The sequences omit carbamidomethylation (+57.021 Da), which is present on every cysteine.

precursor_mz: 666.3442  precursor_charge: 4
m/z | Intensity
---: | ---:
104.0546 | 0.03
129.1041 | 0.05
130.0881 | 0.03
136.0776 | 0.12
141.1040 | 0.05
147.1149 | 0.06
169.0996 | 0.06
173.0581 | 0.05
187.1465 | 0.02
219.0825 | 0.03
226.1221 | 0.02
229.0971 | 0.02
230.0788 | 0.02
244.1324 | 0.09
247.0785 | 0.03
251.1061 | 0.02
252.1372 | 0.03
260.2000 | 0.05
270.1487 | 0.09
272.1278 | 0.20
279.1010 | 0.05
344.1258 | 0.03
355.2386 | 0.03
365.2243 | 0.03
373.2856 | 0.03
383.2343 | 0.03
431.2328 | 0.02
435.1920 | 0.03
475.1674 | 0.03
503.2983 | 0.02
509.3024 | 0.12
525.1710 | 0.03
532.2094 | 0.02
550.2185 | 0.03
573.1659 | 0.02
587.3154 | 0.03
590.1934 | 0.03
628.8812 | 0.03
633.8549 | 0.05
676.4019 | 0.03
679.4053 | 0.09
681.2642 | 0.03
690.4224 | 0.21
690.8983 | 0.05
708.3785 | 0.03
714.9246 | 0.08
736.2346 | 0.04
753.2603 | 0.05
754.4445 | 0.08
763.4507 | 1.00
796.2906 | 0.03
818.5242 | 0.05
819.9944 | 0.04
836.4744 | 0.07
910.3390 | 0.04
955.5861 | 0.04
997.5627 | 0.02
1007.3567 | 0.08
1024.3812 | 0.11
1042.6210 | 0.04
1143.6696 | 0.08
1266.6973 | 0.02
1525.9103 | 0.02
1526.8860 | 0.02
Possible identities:
- N[Deamidated]GVYDMDNNIPATITSHKPGYLIK (very strong, 98%)
Elemental formula: C118H184N30O38S; Calculated monoisotopic mass: 2661.3109 Da; Precursor mass error: +13.8 ppm; Backbone bonds with an ion: 20 of 23; From protein: Formate acetyltransferase (pflB, A0AAW9KBM5); Organism: Carnobacterium maltaromaticum; Neutral mass: 2661.348 Da; Residues the ladder does not order: N1-G2, P19-Y21
Ion assignments:
m/z 147.1149: y1 +K
m/z 260.2000: y2 +I
m/z 373.2856: y3 +L
m/z 187.1465: y3^2
m/z 690.4224: y6 +PGY
m/z 818.5242: y7 +K
m/z 955.5861: y8 +H
m/z 1042.6210: y9 +S
m/z 1143.6696: y10 +T
m/z 628.8812: y11^2 +I
m/z 679.4053: y12^2 +T
m/z 714.9246: y13^2 +A
m/z 763.4507: y14^2 +P
m/z 509.3024: y14^3
m/z 819.9944: y15^2 +I
m/z 173.0581: b2 +N[Deamidated]G
m/z 272.1278: b3 +V
m/z 435.1920: b4 +Y
m/z 550.2185: b5 +D
m/z 681.2642: b6 +M
m/z 796.2906: b7 +D
m/z 910.3390: b8 +N
m/z 1024.3812: b9 +N
m/z 129.1041: y1-H2O
m/z 130.0881: y1-NH3
m/z 754.4445: y14-H2O^2
m/z 532.2094: b5-H2O
m/z 1007.3567: b9-NH3
m/z 244.1324: a3
m/z 141.1040: internal-PA-CO
m/z 169.0996: internal-PA
m/z 219.0825: internal-DM-CO
m/z 229.0971: internal-NN
m/z 230.0788: internal-DN
m/z 247.0785: internal-DM
m/z 251.1061: internal-YD-CO
m/z 252.1372: internal-PAT-H2O
m/z 270.1487: internal-PAT
m/z 279.1010: internal-YD
m/z 344.1258: internal-DNN
m/z 383.2343: internal-IPAT
m/z 431.2328: internal-PGYL
m/z 475.1674: internal-MDNN
m/z 525.1710: internal-YDMD
m/z 104.0546: immonium M
m/z 136.0776: immonium Y

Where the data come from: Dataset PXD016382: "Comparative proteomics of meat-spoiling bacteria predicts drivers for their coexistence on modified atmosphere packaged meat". The protease here was trypsin. The fragmentation method was HCD, and the measurements were made on Q Exactive HF-X.